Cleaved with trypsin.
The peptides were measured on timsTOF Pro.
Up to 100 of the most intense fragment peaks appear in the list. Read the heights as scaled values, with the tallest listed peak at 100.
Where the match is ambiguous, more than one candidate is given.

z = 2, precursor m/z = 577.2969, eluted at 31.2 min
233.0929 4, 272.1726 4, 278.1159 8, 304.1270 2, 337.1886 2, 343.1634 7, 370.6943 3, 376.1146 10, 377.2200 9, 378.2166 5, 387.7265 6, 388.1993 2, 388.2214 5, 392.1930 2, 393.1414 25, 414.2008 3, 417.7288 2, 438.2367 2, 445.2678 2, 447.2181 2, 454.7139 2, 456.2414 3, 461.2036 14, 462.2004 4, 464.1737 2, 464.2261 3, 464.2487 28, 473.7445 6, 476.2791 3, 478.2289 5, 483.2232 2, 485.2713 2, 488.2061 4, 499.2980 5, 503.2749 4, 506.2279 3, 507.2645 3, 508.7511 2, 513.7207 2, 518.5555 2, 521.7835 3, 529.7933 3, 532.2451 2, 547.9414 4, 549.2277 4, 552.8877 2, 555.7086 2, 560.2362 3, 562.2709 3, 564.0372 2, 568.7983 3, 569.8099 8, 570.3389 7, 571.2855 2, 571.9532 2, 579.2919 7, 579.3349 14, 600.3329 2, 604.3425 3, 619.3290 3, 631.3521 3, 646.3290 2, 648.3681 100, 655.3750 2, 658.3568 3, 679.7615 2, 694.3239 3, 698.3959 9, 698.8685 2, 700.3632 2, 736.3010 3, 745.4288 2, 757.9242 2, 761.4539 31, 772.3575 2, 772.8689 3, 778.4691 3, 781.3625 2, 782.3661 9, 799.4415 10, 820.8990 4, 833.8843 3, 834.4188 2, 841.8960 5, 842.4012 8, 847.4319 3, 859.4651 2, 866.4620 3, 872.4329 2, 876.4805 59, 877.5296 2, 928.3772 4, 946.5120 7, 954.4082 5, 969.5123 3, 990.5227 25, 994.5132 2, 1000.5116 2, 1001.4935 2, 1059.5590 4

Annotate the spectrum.
  278.1159 b2
  343.1634 int. NDL
  376.1146 b3-NH3
  377.2200 y3
  393.1414 b3
  414.2008 int. NDLA
  447.2181 y4-NH3
  464.2487 y4
  478.2289 a4
  506.2279 b4
  560.2362 b5-NH3
  648.3681 y6
  761.4539 y7
  859.4651 y8-NH3
  876.4805 y8
  990.5227 y9

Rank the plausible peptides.
YNDLALSTTR [0.99]

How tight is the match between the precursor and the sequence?
Theoretical m/z 577.2960; mass error +1.5 ppm.

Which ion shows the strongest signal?
m/z 648.3681 is assigned as y6, that is, the last 6 residues (ALSTTR), charge 1+.